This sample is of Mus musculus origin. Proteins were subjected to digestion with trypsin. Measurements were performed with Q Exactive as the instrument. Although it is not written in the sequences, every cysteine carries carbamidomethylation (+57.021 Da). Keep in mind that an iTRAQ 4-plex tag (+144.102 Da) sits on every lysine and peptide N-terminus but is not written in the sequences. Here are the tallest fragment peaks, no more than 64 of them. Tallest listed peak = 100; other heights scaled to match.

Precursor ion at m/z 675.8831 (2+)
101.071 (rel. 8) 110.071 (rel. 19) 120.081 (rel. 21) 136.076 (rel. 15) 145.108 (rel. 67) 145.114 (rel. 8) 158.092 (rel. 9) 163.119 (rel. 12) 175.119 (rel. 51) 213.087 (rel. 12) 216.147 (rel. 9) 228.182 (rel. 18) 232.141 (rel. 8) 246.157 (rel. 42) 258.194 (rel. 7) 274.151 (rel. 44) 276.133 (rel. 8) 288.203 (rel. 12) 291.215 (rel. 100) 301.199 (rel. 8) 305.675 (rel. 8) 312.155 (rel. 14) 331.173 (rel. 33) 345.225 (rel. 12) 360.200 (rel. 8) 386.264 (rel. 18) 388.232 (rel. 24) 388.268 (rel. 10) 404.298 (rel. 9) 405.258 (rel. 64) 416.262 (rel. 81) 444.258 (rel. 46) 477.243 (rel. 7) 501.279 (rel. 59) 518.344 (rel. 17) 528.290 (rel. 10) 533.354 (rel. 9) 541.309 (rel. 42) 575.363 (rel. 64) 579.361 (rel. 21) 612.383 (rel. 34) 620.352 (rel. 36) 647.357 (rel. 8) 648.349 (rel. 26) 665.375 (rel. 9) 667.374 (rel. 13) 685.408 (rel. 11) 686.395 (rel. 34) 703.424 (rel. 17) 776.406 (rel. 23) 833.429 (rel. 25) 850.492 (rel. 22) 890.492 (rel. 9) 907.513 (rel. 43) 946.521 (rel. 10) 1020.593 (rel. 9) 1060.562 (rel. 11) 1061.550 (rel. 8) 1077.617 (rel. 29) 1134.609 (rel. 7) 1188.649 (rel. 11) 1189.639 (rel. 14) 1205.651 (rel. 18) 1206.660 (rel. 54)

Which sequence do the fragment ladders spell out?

Converting the precursor at m/z 675.8831 (2+) to neutral mass gives 1349.752 Da.

y series | from C-terminus | start H2O + H+ (19.018):
y1 291.215: +272.197 = K(+144.10)
y2 405.258: +114.043 = N
y3 518.344: +113.086 = L/I
y4 575.363: +57.019 = G
y5 703.424: +128.061 = Q
y6 850.492: +147.068 = F
y7 907.513: +57.021 = G
y8 1020.593: +113.080 = L/I
y9 1077.617: +57.024 = G
MH+ exceeds the last y ion by 273.14, corresponding to E with the terminal +144.10

The b series goes from the N-terminus, and its starting value is a proton (1.007):
b1 274.151: +273.144 = E with the terminal +144.10
b2 331.173: +57.022 = G
b3 444.258: +113.085 = L/I
b4 501.279: +57.021 = G
b5 648.349: +147.070 = F
b6 776.406: +128.057 = Q
b7 833.429: +57.023 = G
b8 946.521: +113.092 = L/I
b9 1060.562: +114.041 = N
Delta mass, final b ion to full peptide (MH+ minus water): 272.19 = K(+144.10)

Calculated mass 1349.755 Da; matched peptide EGLGFQGLNK. The ladders do not distinguish L from I.

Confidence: 0.99
Fragment annotation:
101.071: Imm-Q
120.081: Imm-F
145.108: whole tag
246.157: a1
274.151: b1
276.133: internal FQ
291.215: y1
331.173: b2
388.232: y2-NH3
405.258: y2
416.262: a3
444.258: b3
501.279: b4
518.344: y3
575.363: y4
620.352: a5
648.349: b5
667.374: parent-NH3++
686.395: y5-NH3
703.424: y5
776.406: b6
833.429: b7
850.492: y6
890.492: y7-NH3
907.513: y7
946.521: b8
1020.593: y8
1060.562: b9
1077.617: y9